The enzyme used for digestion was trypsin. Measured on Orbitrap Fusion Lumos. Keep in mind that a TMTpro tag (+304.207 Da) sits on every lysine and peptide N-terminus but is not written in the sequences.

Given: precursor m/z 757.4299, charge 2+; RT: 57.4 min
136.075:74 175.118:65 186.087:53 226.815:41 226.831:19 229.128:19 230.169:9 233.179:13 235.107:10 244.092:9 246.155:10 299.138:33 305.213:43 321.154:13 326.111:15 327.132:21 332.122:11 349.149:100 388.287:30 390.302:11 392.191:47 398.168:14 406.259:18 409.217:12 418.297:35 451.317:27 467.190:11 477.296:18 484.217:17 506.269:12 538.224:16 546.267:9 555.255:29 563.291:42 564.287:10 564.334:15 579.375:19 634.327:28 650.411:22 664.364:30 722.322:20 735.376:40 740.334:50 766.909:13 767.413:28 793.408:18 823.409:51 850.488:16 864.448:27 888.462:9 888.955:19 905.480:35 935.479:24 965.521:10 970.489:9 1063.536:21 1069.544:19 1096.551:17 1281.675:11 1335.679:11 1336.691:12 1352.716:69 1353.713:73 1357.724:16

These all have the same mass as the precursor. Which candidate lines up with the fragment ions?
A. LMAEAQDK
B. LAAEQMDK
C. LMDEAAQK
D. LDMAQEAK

Candidate C. Series b and y, matched ions: 5 for A, 4 for B, 12 for C and 6 for D.

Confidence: very strong, 99%
Fragment ions: 451.317: y1; 579.375: y2; 650.411: y3; 850.488: y5; 965.521: y6; 1096.551: y7; 418.297: b1; 664.364: b3; 793.408: b4; 864.448: b5; 935.479: b6; 1063.536: b7; 390.302: a1; 305.213: intact tag